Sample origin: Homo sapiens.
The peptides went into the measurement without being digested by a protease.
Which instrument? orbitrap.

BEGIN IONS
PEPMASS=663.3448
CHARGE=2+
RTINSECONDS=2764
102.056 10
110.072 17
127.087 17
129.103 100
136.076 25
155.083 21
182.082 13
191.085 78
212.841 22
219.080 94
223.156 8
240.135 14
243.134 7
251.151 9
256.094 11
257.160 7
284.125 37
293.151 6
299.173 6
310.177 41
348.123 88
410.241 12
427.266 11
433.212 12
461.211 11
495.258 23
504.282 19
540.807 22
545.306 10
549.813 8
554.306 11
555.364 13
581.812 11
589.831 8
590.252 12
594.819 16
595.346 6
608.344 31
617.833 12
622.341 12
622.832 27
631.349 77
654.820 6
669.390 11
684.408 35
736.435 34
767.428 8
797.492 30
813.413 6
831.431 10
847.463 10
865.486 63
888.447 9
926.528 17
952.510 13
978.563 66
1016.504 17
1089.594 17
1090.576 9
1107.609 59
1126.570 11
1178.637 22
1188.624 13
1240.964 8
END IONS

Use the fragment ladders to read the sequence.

The 2+ precursor ion, m/z 663.3448, has neutral mass 1324.675 Da.

y ladder from the C-terminus, baseline water + proton = 19.018:
y1 182.082: +163.064 = Y
y2 310.177: +128.095 = K
y4 495.258: +185.081 = maybe A + N, or G + Q; order not shown
y5 608.344: +113.086 = L/I
y6 736.435: +128.091 = K
y7 865.486: +129.051 = E
y8 978.563: +113.077 = L/I
y9 1107.609: +129.046 = E
y10 1178.637: +71.028 = A
Between the last y ion and the whole peptide (MH+): 147.05 = M(+15.99)

Stepping through the b ions from the N-terminus, beginning from a proton (1.007):
b2 219.080: +218.073 = maybe A + M(+15.99), or M + S; order not shown
b3 348.123: +129.043 = E
b4 461.211: +113.088 = L/I
b5 590.252: +129.041 = E
b7 831.431: +241.179 = maybe K + L/I; order not shown
b8 888.447: +57.016 = G
b9 1016.504: +128.057 = Q
Remainder from the last b ion to MH+ minus water: 291.17 = maybe K + Y; order not shown

The peptide comes out as M[Oxidation]AEIEKLGQKY, calculated mass 1324.670 Da. The mass differences alone cannot distinguish L from I.

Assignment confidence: 99%
Labelled peaks:
182.082  y1
310.177  y2
495.258  y4
608.344  y5
736.435  y6
865.486  y7
978.563  y8
1107.609  y9
554.306  y9++
1178.637  y10
589.831  y10++
219.080  b2
348.123  b3
461.211  b4
590.252  b5
831.431  b7
888.447  b8
1016.504  b9
293.151  y2-NH3
847.463  y7-H2O
1089.594  y9-H2O
1090.576  y9-NH3
545.306  y9-H2O++
155.083  b2-CH4SO
284.125  b3-CH4SO
767.428  b7-CH4SO
813.413  b7-H2O
952.510  b9-CH4SO
191.085  a2
433.212  a4
631.349  parent-CH4SO++
654.820  parent-NH3++
243.134  internal EI
257.160  internal QK
299.173  internal LGQ
427.266  internal KLGQ
102.056  E immonium
136.076  Y immonium